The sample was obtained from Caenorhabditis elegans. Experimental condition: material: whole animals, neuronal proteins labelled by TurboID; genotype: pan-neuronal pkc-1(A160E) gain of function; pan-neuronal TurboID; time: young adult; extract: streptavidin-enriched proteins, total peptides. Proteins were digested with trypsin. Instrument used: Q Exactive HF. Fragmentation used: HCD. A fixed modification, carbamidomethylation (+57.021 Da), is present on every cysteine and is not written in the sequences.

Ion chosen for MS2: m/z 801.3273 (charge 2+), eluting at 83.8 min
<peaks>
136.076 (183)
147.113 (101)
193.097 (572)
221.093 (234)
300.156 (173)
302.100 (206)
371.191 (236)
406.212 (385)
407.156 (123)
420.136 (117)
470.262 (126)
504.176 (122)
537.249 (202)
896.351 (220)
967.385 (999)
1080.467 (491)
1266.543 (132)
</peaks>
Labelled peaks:
ion	m/z
y_1	147.113
y_3	406.212
y_4	537.249
y_7	896.351
y_8	967.385
y_9	1080.467
y_11	1266.543
b_2	221.093
b_5-18	504.176
a_2	193.097
internal-GEI	300.156
internal-DGE	302.100
internal-GEIA	371.191
immonium Y	136.076
Sequence: GYDGEIADEDMCVK
Estimated probability: 99%
Elemental formula: C65H100N16O27S2 | Intensity explained: 92% | Protein match: Propionyl-CoA carboxylase alpha chain, mitochondrial (pcca-1, Q19842) | Location: 180-193 | Protein's organism: Caenorhabditis elegans | Peptide ends: one end was not made by the enzyme | Residues whose order the peaks leave open: G1-Y2, G4-E5, D8-D10, C12-V13